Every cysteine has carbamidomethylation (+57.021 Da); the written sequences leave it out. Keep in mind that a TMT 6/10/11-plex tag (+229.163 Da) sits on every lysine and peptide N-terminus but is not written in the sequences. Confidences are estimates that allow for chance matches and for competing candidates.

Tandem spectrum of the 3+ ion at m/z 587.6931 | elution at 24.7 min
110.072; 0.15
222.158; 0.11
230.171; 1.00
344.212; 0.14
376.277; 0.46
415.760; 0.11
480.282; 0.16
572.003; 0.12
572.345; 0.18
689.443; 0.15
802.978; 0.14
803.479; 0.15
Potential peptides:
- NKEELAEIK, very high, 99%
Chemical formula: C70[13C]12H140N15[15N]3O23
Theoretical neutral mass: 1760.0652 Da
Precursor mass error: -4.4 ppm
Bonds covered: 6 of 8
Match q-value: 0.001
Protein's organism: Danio rerio
Ions assigned: whole tag 230.171 | b1 344.212 | y1 376.277 | b3²⁺ 415.760 | b4²⁺ 480.282 | b6²⁺ 572.345 | y4 689.443

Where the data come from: Source species: Danio rerio. Conditions of this sample: material: liver; time: 21 days exposure. Proteins were proteolysed with trypsin. Spectrometer: Q Exactive.